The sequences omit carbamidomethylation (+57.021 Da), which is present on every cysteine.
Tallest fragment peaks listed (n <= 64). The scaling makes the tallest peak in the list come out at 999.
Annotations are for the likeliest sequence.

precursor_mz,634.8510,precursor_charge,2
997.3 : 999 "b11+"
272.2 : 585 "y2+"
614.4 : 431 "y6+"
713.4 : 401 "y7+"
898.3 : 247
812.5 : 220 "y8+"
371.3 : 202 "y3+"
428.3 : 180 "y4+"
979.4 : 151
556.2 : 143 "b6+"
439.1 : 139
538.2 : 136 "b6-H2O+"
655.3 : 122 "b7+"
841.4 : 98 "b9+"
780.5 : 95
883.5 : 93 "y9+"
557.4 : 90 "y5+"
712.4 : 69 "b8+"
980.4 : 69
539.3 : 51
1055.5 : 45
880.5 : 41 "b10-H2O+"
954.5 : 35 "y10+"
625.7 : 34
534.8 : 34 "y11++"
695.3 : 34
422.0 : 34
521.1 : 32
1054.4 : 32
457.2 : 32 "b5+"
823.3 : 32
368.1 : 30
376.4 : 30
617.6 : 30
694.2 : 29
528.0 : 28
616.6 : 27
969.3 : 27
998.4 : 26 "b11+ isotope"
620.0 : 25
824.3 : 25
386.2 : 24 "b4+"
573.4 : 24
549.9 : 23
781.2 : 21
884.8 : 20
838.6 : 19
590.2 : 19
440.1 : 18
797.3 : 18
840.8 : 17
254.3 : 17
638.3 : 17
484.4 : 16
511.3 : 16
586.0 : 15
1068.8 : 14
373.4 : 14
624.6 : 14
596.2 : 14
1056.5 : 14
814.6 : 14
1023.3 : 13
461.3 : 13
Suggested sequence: SLNAAVVGEGVPR - confident
Molecular formula: C54H93N17O18
Error: -0.8 ppm
Intensity explained: 71%
Bonds covered: 10 of 12
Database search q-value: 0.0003
Residues whose order the peaks leave open: S1-L2, P12-R13

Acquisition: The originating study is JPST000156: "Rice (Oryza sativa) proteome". The sample derives from Oryza sativa. Shotgun proteogenomics of undifferentiated cultured rice cells to build a proteome database that maps peptides to the rice genome and finds novel gene features. Tryptic digests were analysed unfractionated or after strong cation exchange or isoelectric focusing fractionation. Recorded for this sample: material: undifferentiated cultured cells; extract: tryptic digest. Digestion was done with trypsin. The instrument in this experiment was LTQ Orbitrap. Fragment m/z values are accurate only to about 0.5.